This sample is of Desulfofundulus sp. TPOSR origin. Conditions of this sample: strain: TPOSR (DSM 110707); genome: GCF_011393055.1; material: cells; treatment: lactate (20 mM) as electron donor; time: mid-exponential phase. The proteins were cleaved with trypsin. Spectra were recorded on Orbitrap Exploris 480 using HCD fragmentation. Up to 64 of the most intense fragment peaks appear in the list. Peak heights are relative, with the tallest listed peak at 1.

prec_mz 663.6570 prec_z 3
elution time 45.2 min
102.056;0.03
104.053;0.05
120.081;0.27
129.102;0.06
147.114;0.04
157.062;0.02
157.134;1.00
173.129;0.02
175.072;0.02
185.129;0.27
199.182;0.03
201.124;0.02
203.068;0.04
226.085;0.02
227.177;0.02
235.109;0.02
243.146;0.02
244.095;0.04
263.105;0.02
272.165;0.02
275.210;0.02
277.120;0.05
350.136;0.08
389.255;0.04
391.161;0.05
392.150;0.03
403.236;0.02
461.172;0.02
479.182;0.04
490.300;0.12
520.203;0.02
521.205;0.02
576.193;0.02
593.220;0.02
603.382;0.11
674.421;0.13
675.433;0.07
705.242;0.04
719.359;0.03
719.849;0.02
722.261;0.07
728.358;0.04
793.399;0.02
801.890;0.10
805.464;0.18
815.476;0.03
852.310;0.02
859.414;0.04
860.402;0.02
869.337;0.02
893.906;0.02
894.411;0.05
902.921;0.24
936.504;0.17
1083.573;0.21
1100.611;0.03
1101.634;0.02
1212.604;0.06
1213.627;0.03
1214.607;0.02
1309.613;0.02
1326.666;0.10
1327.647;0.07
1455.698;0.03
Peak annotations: 102.056 E immonium, 104.053 M immonium, 120.081 F immonium, 129.102 y1-H2O+, 147.114 y1+, 157.134 a2+, 173.129 internal-IS-CO, 175.072 internal-SD-CO, 185.129 b2+, 201.124 internal-IS, 203.068 internal-SD, 226.085 internal-EN-H2O, 235.109 internal-DF-CO, 243.146 internal-NK, 244.095 internal-EN, 263.105 internal-DF, 272.165 b3+, 275.210 y2+, 277.120 internal-FE, 350.136 internal-SDF, 389.255 y3+, 391.161 internal-FEN, 392.150 internal-DFE, 403.236 y7++, 479.182 internal-SDFE, 490.300 y4+, 520.203 internal-FENE, 603.382 y5+, 674.421 y6+, 719.359 y12-H2O++, 719.849 y12-NH3++, 728.358 y12++, 801.890 y13++, 805.464 y7+, 859.414 y14++, 893.906 y15-H2O++, 894.411 y15-NH3++, 902.921 y15++, 936.504 y8+, 1083.573 y9+, 1212.604 y10+, 1309.613 y11-NH3+, 1326.666 y11+, 1455.698 y12+
Top candidate: AISDFENEFMMALTNKK
Confidence: 99%
Modified residues: none | Formula: C87H137N21O28S2 | Share of listed intensity explained: 87% | Cleavages seen: 15 of 16 | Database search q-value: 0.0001 | Stretches of unproven order: A1-I2